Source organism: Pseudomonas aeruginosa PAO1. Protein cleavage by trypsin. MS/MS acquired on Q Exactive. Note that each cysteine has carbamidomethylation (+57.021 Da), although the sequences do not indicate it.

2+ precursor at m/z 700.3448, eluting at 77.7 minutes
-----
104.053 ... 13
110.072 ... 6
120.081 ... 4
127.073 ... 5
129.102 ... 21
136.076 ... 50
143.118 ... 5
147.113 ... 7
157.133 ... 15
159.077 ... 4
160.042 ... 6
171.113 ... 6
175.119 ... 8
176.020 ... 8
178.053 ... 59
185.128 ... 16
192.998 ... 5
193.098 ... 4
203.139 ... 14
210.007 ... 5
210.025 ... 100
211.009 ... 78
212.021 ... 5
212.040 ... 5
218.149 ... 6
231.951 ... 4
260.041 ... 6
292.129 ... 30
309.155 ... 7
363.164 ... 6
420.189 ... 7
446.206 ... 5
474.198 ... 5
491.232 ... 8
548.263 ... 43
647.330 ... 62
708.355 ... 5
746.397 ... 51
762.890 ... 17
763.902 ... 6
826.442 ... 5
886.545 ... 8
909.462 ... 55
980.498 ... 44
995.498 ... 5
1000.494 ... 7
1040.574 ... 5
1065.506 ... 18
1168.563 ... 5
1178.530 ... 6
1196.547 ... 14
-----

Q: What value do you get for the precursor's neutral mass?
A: In daltons, 1398.675, from (m/z − 1.00728) × 2.

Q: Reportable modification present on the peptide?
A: Negative.

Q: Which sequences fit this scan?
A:
#1 AGYQAYVVGGCVR (confidence 99%)

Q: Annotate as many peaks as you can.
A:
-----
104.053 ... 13 [unknown]
110.072 ... 6 [unknown]
120.081 ... 4 [unknown]
127.073 ... 5 [unknown]
129.102 ... 21 [unknown]
136.076 ... 50 [immonium Y]
143.118 ... 5 [unknown]
147.113 ... 7 [unknown]
157.133 ... 15 [unknown]
159.077 ... 4 [unknown]
160.042 ... 6 [unknown]
171.113 ... 6 [unknown]
175.119 ... 8 [y1+]
176.020 ... 8 [unknown]
178.053 ... 59 [unknown]
185.128 ... 16 [unknown]
192.998 ... 5 [unknown]
193.098 ... 4 [unknown]
203.139 ... 14 [unknown]
210.007 ... 5 [unknown]
210.025 ... 100 [unknown]
211.009 ... 78 [unknown]
212.021 ... 5 [unknown]
212.040 ... 5 [unknown]
218.149 ... 6 [unknown]
231.951 ... 4 [unknown]
260.041 ... 6 [unknown]
292.129 ... 30 [b3+]
309.155 ... 7 [unknown]
363.164 ... 6 [internal YQA]
420.189 ... 7 [b4+]
446.206 ... 5 [unknown]
474.198 ... 5 [b5-NH3+]
491.232 ... 8 [b5+]
548.263 ... 43 [y5+]
647.330 ... 62 [y6+]
708.355 ... 5 [unknown]
746.397 ... 51 [y7+]
762.890 ... 17 [unknown]
763.902 ... 6 [unknown]
826.442 ... 5 [unknown]
886.545 ... 8 [unknown]
909.462 ... 55 [unknown]
980.498 ... 44 [y9+]
995.498 ... 5 [unknown]
1000.494 ... 7 [unknown]
1040.574 ... 5 [unknown]
1065.506 ... 18 [unknown]
1168.563 ... 5 [unknown]
1178.530 ... 6 [unknown]
1196.547 ... 14 [unknown]
-----

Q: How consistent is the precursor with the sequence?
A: Compared with the calculated m/z (700.3430), the error amounts to +2.6 ppm.

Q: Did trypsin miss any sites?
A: Zero.

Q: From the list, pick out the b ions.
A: b3, b4 and b5.

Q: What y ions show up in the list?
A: y1, y5, y6, y7 and y9.